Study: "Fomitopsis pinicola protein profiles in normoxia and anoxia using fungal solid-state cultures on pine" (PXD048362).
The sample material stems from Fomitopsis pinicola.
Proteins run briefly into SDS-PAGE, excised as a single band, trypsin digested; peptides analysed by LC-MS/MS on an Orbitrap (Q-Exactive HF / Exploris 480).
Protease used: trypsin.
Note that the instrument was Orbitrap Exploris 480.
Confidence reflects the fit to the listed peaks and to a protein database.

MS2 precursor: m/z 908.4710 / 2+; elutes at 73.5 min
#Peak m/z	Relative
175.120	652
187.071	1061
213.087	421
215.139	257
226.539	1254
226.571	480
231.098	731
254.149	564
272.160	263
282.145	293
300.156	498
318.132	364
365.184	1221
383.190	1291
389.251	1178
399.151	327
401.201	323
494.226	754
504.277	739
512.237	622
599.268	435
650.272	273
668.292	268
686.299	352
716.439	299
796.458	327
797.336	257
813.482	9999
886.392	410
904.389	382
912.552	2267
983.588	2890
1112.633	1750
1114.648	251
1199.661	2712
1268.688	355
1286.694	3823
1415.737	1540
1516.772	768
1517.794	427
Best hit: EGLTESSEAVPVIDTLR 0.99
Modified residues: none
Precursor mass error: +0.7 ppm
Bonds covered: 12 of 16
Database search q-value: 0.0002
Fragment matches:
175.120	y1
187.071	b2
213.087	TE-H2O internal
215.139	LT internal
231.098	TE internal
272.160	a3
282.145	b3-H2O
300.156	b3
318.132	TES internal
383.190	b4-H2O
389.251	y3
401.201	b4
504.277	y4
512.237	b5-H2O
599.268	b6-H2O
686.299	b7-H2O
796.458	y7-NH3
813.482	y7
904.389	b9
912.552	y8
983.588	y9
1112.633	y10
1199.661	y11
1268.688	y12-H2O
1286.694	y12
1415.737	y13
1516.772	y14